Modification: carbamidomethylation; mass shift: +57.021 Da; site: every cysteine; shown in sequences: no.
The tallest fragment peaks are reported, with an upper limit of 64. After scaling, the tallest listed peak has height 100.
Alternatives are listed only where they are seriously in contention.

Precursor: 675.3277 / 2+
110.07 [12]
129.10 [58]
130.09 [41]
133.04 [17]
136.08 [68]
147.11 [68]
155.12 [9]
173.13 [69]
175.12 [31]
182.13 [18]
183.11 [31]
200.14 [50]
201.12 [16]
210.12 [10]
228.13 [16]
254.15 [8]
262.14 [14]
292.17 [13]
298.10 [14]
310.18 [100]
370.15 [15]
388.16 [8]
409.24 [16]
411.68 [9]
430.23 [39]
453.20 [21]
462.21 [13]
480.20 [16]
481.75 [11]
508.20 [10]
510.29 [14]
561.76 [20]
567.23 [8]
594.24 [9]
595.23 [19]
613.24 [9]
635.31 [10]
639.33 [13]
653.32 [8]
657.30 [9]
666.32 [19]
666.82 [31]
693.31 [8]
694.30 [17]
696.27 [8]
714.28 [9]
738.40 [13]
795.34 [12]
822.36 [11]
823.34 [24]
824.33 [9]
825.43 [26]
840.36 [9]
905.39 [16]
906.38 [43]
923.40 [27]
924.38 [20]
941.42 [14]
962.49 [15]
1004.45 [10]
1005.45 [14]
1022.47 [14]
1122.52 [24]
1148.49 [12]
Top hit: QVCHSVETVYK, almost certain
Mods: only the fixed ones
Calculated monoisotopic mass: 1348.6445 Da
Share of listed intensity explained: 75%
Bond coverage: 9 of 10
Source protein: Synaptonemal complex central element protein 2 (SYCE2, Q6PIF2)
Species: Homo sapiens
Measured neutral mass: 1348.641 Da
Stretches of unproven order: Q1-V2
Ions assigned:
310.18 → y2
173.13 → internal TV-CO
147.11 → y1
136.08 → imm(Y)
129.10 → y1-H2O
200.14 → a2
130.09 → y1-NH3
666.82 → prec-NH3++
183.11 → internal TV-H2O
923.40 → b8-H2O
825.43 → y7
1122.52 → y9
823.34 → b7-NH3
924.38 → b8-NH3
561.76 → y9++
595.23 → b5-NH3
666.32 → prec-H2O++
133.04 → imm(C(cam))
694.30 → b6-NH3
228.13 → b2
409.24 → y3
201.12 → internal TV
962.49 → y8
370.15 → b3-H2O
941.42 → b8
510.29 → y4
298.10 → internal CH
1022.47 → b9-H2O
639.33 → y5
738.40 → y6
462.21 → b8-H2O++
292.17 → y2-H2O
110.07 → imm(H)
822.36 → b7-H2O
481.75 → y8++
210.12 → b2-H2O
508.20 → b4-NH3
411.68 → b7-H2O++
840.36 → b7
594.24 → b5-H2O
388.16 → b3
693.31 → b6-H2O

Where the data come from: Source species: Homo sapiens. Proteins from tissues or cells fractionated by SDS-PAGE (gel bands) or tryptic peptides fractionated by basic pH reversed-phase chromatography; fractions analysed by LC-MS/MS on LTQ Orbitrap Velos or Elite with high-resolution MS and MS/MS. Conditions of this sample: clinical group: histologically normal; time: adult; material: testis; extract: basic reversed-phase peptide fractionation; method: basic reversed-phase fractionation, LTQ Orbitrap Elite; fraction: 22. Proteolysis: trypsin. The fragmentation method was HCD.